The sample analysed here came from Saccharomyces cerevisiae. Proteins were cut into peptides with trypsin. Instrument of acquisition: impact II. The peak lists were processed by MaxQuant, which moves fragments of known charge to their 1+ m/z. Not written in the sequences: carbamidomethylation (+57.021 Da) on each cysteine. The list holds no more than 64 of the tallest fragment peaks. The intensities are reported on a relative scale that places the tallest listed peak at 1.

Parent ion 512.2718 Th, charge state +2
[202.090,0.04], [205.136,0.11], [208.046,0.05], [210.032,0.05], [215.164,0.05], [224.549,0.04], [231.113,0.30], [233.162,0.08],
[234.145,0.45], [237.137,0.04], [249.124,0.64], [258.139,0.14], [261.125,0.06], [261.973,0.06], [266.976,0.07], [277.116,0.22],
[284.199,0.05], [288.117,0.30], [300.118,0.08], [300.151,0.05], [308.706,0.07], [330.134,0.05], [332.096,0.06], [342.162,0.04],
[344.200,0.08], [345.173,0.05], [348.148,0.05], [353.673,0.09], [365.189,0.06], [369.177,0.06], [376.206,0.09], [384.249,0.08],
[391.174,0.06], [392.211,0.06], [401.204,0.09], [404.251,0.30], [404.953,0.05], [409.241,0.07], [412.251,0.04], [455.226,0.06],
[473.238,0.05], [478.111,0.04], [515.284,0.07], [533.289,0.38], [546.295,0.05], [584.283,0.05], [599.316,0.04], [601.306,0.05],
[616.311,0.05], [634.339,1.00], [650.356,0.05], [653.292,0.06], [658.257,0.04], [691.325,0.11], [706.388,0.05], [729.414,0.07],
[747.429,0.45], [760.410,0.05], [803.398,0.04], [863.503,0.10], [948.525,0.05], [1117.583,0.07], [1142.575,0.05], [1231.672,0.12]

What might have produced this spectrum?
#1 EFITEGISK | very high, 99%

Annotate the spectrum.
y2 234.145 | a2 249.124 | b2 277.116 | internal-TEG 288.117 | internal-ITEG 401.204 | y4 404.251 | b4-H2O 473.238 | y5-H2O 515.284 | y5 533.289 | y6 634.339 | y7-H2O 729.414 | y7 747.429

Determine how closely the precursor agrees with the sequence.
m/z calculated: 512.2715. Resulting error: +0.6 ppm.

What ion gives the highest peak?
m/z: 634.339 | Ion: y6 | Description: the last 6 residues (TEGISK), charge 1+

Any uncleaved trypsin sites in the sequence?
No missed cleavages.

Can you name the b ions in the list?
b2.